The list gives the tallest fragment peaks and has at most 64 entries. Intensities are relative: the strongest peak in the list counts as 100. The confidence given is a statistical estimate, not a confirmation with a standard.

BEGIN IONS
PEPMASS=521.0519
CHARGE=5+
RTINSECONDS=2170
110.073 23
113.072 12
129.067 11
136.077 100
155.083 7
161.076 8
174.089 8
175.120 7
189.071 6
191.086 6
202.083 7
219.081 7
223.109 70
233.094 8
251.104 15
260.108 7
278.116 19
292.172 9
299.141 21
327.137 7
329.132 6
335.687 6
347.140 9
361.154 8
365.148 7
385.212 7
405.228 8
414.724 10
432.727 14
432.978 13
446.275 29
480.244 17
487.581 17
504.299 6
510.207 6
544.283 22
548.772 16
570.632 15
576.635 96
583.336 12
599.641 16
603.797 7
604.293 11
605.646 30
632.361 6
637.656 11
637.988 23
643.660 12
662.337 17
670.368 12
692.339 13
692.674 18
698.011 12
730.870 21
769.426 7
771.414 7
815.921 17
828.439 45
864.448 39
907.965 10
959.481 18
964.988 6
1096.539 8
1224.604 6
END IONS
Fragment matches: 136.077 is imm Y, 576.635 is y16^3, 223.109 is int SY-CO, 828.439 is y8, 864.448 is y16^2, 605.646 is y17^3, 446.275 is y4, 110.073 is imm H, 544.283 is y15^3, 299.141 is int YY-CO, 730.870 is y13^2, 278.116 is int YN, 959.481 is y9, 662.337 is y12^2, 487.581 is y13^3, 815.921 is y15^2, 480.244 is y9^2, 548.772 is y10^2, 251.104 is int SY, 643.660 is y18^3, 583.336 is y5, 670.368 is y6, 698.011 is y19^3, 604.293 is y11-NH3^2, 129.067 is b2, 907.965 is y17^2, 414.724 is y8^2, 292.172 is y5^2, 347.140 is b4, 1096.539 is y10, 233.094 is int SY-H2O, 174.089 is int NS-CO, 161.076 is int GM-CO, 405.228 is int PGLH, 603.797 is y11-H2O^2, 771.414 is y7, 365.148 is int YNS, 260.108 is b3, 155.083 is int PG, 219.081 is int MS, 175.120 is y1, 202.083 is int NS, 327.137 is int YY, 329.132 is b4-H2O, 964.988 is y18^2, 189.071 is int GM, 504.299 is int PGLHV, 335.687 is y6^2, 510.207 is b5, 191.086 is int MS-CO, 632.361 is int PGLHVQ, 1224.604 is y11
First choice: AGMSYYNSPGLHVQHMGTSHGITR
Probability: 99%
PTMs: none
Molecular formula: C111H169N35O34S2
Precursor error: +8.4 ppm
Matched intensity: 85%
Backbone bonds with an ion: 19 of 23
From protein: Coiled-coil domain-containing protein 6 (CCDC6, Q16204)
Protein positions: 388-411
Order not fixed by the main ion series: A1-G2, G10-L11, G21-T23

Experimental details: The biological source of the sample is Homo sapiens. Cleaved with trypsin. Peptide fragmentation: HCD.